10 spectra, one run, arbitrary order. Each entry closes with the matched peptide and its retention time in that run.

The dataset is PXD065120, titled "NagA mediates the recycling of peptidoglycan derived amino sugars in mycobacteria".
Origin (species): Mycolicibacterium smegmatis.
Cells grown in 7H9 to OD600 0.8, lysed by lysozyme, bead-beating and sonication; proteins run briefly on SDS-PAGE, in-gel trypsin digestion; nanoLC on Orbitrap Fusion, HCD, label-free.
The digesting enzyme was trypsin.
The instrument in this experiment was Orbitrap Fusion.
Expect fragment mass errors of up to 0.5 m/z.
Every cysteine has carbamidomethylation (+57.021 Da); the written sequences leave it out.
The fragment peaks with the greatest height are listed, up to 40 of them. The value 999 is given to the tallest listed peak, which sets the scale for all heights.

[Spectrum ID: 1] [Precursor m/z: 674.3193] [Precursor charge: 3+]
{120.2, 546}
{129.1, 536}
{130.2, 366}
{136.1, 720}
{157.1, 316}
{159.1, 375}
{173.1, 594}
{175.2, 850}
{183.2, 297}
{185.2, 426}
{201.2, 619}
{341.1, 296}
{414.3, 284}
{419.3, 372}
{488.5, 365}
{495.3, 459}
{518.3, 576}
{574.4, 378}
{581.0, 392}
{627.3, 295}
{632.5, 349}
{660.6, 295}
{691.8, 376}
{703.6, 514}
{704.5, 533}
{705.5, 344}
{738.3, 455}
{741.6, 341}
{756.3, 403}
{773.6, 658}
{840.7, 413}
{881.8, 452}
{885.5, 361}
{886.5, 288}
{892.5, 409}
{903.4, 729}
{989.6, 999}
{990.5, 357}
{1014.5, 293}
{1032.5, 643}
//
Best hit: EPREDEFEPSTWVMIR
Confidence: secure
Ions assigned:
175.2 y1+
419.3 y3+
518.3 y4+
704.5 y5+
892.5 y7+
989.6 y8+
495.3 y8++
627.3 b5+
756.3 b6+
903.4 b7+
1032.5 b8+
157.1 y1-H2O+
183.2 b3-H2O++
738.3 b6-H2O+
885.5 b7-H2O+
1014.5 b8-H2O+
120.2 immonium F
159.1 immonium W
990.5 y8+ isotope
Retention time: 82.3 min

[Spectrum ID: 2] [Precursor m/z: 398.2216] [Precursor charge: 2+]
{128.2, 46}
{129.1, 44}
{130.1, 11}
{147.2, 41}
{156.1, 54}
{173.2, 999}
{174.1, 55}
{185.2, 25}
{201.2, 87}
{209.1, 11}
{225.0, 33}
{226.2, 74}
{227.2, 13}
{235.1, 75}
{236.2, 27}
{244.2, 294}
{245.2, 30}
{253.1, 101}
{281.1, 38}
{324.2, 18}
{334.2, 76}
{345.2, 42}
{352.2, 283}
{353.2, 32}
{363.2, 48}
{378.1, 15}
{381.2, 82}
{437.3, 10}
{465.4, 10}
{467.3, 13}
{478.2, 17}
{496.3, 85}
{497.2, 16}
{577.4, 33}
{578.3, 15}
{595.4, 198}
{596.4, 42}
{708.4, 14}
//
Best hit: SLVDHPK
Confidence: secure
Ions assigned:
147.2 y1+
244.2 y2+
381.2 y3+
496.3 y4+
595.4 y5+
201.2 b2+
226.2 y2-H2O+
363.2 y3-H2O+
577.4 y5-H2O+
173.2 a2+
497.2 y4+ isotope
596.4 y5+ isotope
Retention time: 20.1 min

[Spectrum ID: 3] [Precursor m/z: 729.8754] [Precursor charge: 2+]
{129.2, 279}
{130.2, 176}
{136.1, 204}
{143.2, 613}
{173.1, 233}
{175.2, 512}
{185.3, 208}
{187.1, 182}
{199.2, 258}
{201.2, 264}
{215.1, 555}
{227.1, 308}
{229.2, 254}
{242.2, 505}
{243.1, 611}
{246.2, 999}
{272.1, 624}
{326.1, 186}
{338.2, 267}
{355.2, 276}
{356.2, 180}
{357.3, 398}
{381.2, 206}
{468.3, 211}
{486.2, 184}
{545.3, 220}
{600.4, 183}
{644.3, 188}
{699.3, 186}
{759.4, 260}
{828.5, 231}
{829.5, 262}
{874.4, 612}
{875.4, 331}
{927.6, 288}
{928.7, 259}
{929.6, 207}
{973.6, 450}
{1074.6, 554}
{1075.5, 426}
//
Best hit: AAELTVDDVIADAR
Confidence: secure
Ions assigned:
175.2 y1+
246.2 y2+
545.3 y5+
644.3 y6+
759.4 y7+
874.4 y8+
973.6 y9+
1074.6 y10+
143.2 b2+
272.1 b3+
486.2 b5+
229.2 y2-NH3+
468.3 b5-H2O+
357.3 a4+
875.4 y8+ isotope
1075.5 y10+ isotope
Retention time: 75.4 min

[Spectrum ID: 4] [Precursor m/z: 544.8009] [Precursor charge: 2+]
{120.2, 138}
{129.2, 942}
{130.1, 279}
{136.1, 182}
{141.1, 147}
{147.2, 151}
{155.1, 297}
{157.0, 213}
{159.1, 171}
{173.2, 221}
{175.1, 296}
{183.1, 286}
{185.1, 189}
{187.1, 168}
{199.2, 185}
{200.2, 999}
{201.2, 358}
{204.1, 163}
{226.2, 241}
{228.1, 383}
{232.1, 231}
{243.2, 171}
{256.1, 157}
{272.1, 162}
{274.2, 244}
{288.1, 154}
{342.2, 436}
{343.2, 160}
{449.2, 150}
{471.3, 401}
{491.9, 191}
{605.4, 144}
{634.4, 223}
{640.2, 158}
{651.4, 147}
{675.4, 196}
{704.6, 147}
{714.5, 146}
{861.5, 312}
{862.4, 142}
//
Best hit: NINLTTLDGK
Confidence: secure
Ions assigned:
147.2 y1+
204.1 y2+
634.4 y6+
861.5 y8+
228.1 b2+
342.2 b3+
129.2 y1-H2O+
187.1 y2-NH3+
640.2 b6-NH3+
200.2 a2+
862.4 y8+ isotope
Retention time: 49.1 min

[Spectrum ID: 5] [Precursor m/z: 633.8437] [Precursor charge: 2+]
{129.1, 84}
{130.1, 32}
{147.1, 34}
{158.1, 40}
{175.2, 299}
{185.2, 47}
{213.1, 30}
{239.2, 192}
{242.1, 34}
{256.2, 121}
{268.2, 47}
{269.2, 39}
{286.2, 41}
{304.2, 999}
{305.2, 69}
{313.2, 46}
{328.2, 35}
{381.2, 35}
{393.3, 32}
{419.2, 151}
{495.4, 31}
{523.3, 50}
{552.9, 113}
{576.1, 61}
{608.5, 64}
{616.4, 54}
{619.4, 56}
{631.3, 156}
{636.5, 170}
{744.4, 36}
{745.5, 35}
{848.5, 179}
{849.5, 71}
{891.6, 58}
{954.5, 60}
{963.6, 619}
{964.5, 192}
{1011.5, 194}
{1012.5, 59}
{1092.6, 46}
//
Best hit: VRGPLLPDDER
Confidence: secure
Ions assigned:
175.2 y1+
304.2 y2+
419.2 y3+
631.3 y5+
744.4 y6+
954.5 y8+
1011.5 y9+
256.2 b2+
313.2 b3+
523.3 b5+
636.5 b6+
848.5 b8+
963.6 b9+
1092.6 b10+
158.1 y1-NH3+
286.2 y2-H2O+
239.2 b2-NH3+
393.3 b4-NH3+
619.4 b6-NH3+
495.4 a5+
608.5 a6+
849.5 b8+ isotope
964.5 b9+ isotope
1012.5 y9+ isotope
Retention time: 31.5 min

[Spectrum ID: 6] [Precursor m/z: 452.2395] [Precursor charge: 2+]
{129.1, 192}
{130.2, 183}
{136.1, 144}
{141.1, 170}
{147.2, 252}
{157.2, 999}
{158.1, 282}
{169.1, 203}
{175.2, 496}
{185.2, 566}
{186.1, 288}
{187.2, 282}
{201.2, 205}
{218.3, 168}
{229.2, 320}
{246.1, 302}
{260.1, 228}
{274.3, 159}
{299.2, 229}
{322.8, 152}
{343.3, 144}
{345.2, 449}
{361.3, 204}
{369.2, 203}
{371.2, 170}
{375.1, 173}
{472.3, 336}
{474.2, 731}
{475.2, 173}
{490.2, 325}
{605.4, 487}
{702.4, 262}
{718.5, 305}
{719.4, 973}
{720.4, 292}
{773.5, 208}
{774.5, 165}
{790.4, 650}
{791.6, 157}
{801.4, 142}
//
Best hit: LANMEVAR
Confidence: secure
Ions assigned:
175.2 y1+
246.1 y2+
345.2 y3+
474.2 y4+
605.4 y5+
719.4 y6+
790.4 y7+
185.2 b2+
299.2 b3+
157.2 a2+
475.2 y4+ isotope
720.4 y6+ isotope
791.6 y7+ isotope
Retention time: 28.5 min

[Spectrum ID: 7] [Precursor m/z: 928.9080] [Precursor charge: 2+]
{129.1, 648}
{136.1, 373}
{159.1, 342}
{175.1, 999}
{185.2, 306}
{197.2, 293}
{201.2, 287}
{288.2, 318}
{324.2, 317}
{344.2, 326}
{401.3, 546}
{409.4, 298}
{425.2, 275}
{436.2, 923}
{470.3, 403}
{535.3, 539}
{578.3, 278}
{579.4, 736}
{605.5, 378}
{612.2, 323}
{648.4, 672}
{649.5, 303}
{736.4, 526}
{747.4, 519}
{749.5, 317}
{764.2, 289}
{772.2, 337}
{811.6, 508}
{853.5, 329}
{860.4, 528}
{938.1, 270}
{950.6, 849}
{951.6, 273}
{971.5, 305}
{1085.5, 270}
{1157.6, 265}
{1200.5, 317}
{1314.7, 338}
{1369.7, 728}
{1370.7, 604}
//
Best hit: ASVGPMDNNCYLVTCR
Confidence: secure
Ions assigned:
175.1 y1+
436.2 y3+
535.3 y4+
648.4 y5+
811.6 y6+
971.5 y7+
1085.5 y8+
1314.7 y10+
159.1 b2+
772.2 y12++ or b8+
136.1 immonium Y
649.5 y5+ isotope
Retention time: 57.5 min

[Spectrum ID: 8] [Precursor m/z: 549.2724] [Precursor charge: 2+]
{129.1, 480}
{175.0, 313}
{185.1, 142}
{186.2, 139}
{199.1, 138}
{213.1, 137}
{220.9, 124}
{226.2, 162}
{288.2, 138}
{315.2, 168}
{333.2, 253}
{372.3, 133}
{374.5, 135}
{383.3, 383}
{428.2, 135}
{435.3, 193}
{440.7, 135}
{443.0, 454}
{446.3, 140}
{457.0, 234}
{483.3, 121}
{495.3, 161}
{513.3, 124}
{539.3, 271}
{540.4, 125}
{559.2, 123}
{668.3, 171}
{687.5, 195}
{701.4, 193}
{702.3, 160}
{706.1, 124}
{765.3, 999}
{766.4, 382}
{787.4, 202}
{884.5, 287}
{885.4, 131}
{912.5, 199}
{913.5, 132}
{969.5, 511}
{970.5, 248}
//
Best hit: KGFPESYNR
Confidence: secure
Ions assigned:
175.0 y1+
539.3 y4+
668.3 y5+
765.3 y6+
383.3 y6++
912.5 y7+
457.0 y7++
969.5 y8+
186.2 b2+
333.2 b3+
559.2 b5+
315.2 b3-H2O+
766.4 y6+ isotope
913.5 y7+ isotope
970.5 y8+ isotope
Retention time: 24.1 min

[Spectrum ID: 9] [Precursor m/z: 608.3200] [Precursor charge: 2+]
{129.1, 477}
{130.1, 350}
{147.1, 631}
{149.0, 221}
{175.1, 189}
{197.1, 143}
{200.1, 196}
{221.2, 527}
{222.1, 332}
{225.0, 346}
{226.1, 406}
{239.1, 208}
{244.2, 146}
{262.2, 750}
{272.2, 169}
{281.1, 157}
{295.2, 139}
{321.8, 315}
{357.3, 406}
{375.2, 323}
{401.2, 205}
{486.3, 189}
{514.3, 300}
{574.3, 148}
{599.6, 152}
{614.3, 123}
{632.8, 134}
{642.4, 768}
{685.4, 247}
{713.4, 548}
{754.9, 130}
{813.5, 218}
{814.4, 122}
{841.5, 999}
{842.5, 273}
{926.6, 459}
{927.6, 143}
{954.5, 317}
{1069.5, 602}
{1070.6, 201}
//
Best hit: RDELQAQIDK
Confidence: secure
Ions assigned:
147.1 y1+
262.2 y2+
375.2 y3+
574.3 y5+
272.2 b2+
401.2 b3+
514.3 b4+
642.4 b5+
321.8 b5++
713.4 b6+
357.3 b6++
841.5 b7+
954.5 b8+
1069.5 b9+
129.1 a1+
614.3 a5+
813.5 a7+
244.2 a2+ or y2-H2O+
486.3 a4+ or y4-NH3+
685.4 y6-NH3+ or a6+
599.6 precursor-H2O++
842.5 b7+ isotope
1070.6 b9+ isotope
Retention time: 25.1 min

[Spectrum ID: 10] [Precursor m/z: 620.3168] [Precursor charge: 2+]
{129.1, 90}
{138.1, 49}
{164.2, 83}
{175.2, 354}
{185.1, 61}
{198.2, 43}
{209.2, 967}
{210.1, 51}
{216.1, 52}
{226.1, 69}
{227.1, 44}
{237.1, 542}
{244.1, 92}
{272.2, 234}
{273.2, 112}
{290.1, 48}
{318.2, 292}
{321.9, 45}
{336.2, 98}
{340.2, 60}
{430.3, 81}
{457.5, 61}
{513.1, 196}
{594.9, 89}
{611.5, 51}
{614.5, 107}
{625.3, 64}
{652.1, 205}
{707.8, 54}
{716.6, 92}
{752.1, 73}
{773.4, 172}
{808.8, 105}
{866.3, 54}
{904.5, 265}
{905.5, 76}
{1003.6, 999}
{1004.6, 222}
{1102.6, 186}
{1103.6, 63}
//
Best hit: HVVMGANQIDR
Confidence: secure
Ions assigned:
175.2 y1+
290.1 y2+
716.6 y6+
773.4 y7+
904.5 y8+
1003.6 y9+
1102.6 y10+
237.1 b2+
336.2 b3+
272.2 y2-H2O+
318.2 b3-H2O+
209.2 a2+
611.5 precursor-H2O++
905.5 y8+ isotope
1004.6 y9+ isotope
1103.6 y10+ isotope
Retention time: 25.5 min